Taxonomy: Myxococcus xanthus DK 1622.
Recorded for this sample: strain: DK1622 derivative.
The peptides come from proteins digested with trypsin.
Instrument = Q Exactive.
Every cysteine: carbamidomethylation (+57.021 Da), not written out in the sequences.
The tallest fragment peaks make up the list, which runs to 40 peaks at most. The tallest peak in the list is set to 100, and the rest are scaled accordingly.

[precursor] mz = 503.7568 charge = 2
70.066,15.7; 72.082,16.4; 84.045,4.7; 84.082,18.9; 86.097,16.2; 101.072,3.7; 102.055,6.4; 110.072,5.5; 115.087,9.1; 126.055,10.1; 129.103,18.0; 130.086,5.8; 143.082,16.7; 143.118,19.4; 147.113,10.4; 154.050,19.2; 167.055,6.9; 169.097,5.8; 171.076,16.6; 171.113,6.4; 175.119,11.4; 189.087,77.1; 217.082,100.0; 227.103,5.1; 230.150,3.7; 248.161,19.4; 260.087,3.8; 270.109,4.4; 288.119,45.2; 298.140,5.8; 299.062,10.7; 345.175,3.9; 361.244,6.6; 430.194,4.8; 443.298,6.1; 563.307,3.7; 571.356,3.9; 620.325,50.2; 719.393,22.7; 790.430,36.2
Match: SEAVGSDITK
Posterior probability: 0.99
Formula: C41H71N11O18; Calculated monoisotopic mass: 1005.4979 Da; Precursor mass error: +1.2 ppm; Share of listed intensity explained: 75%; Bonds covered: 7 of 9; Protein match: Tetratricopeptide repeat protein (MXAN_4870, Q1D2U5); Organism: Myxococcus xanthus; Observed mass: 1005.499 Da
Ions assigned:
70.066,15.7 (?); 72.082,16.4 (immonium V); 84.045,4.7 (immonium E-H2O); 84.082,18.9 (immonium K-NH3); 86.097,16.2 (immonium L/I); 101.072,3.7 (?); 102.055,6.4 (immonium E); 110.072,5.5 (?); 115.087,9.1 (?); 126.055,10.1 (?); 129.103,18.0 (y_1-H2O); 130.086,5.8 (y_1-NH3); 143.082,16.7 (?); 143.118,19.4 (AV-CO internal); 147.113,10.4 (y_1); 154.050,19.2 (?); 167.055,6.9 (?); 169.097,5.8 (?); 171.076,16.6 (?); 171.113,6.4 (AV internal); 175.119,11.4 (?); 189.087,77.1 (a_2); 217.082,100.0 (b_2); 227.103,5.1 (?); 230.150,3.7 (y_2-H2O); 248.161,19.4 (y_2); 260.087,3.8 (GSD internal); 270.109,4.4 (b_3-H2O); 288.119,45.2 (b_3); 298.140,5.8 (?); 299.062,10.7 (?); 345.175,3.9 (?); 361.244,6.6 (y_3); 430.194,4.8 (?); 443.298,6.1 (?); 563.307,3.7 (y_5); 571.356,3.9 (?); 620.325,50.2 (y_6); 719.393,22.7 (y_7); 790.430,36.2 (y_8)